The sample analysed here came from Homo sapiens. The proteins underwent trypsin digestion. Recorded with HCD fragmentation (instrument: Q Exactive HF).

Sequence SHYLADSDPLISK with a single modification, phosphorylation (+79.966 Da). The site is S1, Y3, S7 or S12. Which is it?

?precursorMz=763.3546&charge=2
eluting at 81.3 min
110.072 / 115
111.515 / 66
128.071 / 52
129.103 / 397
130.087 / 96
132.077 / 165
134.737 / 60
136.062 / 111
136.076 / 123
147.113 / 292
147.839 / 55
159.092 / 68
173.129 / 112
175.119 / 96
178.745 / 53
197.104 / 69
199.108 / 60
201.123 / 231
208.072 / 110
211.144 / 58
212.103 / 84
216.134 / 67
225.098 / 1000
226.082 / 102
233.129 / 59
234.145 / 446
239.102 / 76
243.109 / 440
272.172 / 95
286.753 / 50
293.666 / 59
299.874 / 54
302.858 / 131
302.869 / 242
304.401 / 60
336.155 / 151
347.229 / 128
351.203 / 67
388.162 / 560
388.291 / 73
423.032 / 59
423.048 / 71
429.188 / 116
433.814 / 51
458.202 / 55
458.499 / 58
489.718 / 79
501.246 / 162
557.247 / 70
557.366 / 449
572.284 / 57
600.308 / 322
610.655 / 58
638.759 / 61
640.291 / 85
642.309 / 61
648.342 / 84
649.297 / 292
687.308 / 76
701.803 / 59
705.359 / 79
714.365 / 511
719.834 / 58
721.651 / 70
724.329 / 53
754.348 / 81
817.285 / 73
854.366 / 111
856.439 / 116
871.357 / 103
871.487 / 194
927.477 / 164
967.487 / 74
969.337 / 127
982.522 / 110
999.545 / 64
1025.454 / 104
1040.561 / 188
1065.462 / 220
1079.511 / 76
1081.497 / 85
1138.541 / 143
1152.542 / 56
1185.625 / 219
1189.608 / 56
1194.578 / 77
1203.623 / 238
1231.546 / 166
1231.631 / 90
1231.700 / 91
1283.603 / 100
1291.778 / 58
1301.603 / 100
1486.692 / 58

Assigned site S7: SHYLADS(+79.97)DPLISK. For b3 at 388.162, b4 at 501.246 and y10 at 1138.541, S7 gives a match and placement on Y3 gives none. On the basis of y2 at 234.145, y3 at 347.229 and y5 at 557.366, the site that fits is S7, not S12. There is a fit between b2 at 225.098, b3 at 388.162 and b4 at 501.246 and S7, and none between b2 at 225.098, b3 at 388.162 and b4 at 501.246 and S1.

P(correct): 99%
Peak labels: y1 +K 147.113, y2 +S 234.145, y3 +I 347.229, y5 +PL 557.366, y9 1025.454, y10 +L 1138.541, y11 +Y 1301.603, y12²⁺ +H 719.834, b2 +SH 225.098, b3 +Y 388.162, b4 +L 501.246, b5 +A 572.284, b6 +D 687.308, b8 +S(+79.97)D 969.337, y1-H2O 129.103, y1-NH3 130.087, y2-H2O 216.134, y8-H3PO4 856.439, y9-H3PO4 927.477, y10-H3PO4 1040.561, y11-H3PO4 1203.623, y11-H2O 1283.603, b8-H3PO4 871.357, b10-H3PO4 1081.497, b11-H3PO4 1194.578, a2 197.104, precursor-H3PO4²⁺ 714.365, precursor-H2O²⁺ 754.348, int. IS-CO 173.129, int. IS 201.123, int. PL 211.144, imm H 110.072, imm Y 136.076